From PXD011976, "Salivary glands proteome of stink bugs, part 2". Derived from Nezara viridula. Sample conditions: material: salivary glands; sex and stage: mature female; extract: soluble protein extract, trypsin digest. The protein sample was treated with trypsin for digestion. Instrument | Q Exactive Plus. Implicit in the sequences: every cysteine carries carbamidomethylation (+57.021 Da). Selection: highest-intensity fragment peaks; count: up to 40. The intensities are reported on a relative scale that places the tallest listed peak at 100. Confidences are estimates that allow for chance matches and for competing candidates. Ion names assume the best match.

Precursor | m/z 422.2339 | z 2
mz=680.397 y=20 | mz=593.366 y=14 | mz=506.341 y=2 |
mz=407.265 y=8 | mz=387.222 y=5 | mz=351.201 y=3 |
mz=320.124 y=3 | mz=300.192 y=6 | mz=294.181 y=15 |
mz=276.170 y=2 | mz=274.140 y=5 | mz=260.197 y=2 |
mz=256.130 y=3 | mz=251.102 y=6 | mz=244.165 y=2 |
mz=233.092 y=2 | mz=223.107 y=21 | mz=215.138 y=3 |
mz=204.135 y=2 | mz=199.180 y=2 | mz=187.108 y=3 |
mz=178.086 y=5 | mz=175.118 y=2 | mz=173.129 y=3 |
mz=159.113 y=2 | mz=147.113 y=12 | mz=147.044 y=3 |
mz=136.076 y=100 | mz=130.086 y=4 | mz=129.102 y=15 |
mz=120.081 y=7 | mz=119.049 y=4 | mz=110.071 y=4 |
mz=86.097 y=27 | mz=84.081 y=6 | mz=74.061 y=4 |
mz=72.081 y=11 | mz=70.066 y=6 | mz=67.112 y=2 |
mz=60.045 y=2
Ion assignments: y1 +K 147.113 | y2 +F 294.181 | y3 +L 407.265 | y5 +SV 593.366 | y6 +S 680.397 | b2 +YS 251.102 | y1-H2O 129.102 | y1-NH3 130.086 | y2-H2O 276.170 | b2-H2O 233.092 | b3-H2O 320.124 | a2 223.107 | int SV-CO 159.113 | int SV 187.108 | int SSV-H2O 256.130 | int SSV 274.140 | int SVL 300.192 | int SSVL 387.222 | immonium S 60.045 | immonium V 72.081 | immonium K-NH3 84.081 | immonium L/I 86.097 | immonium F 120.081 | immonium Y 136.076
Interpretation: YSSVLFK
Chance of being right: 99%
Competing matches: -
Modified residues: none | Calculated monoisotopic mass: 842.4538 Da | Precursor mass error: -0.7 ppm | Share of listed intensity explained: 86% | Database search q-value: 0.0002 | Protein's organism: Nezara viridula | Observed mass: 842.453 Da | Residues the ladder does not order: S3-V4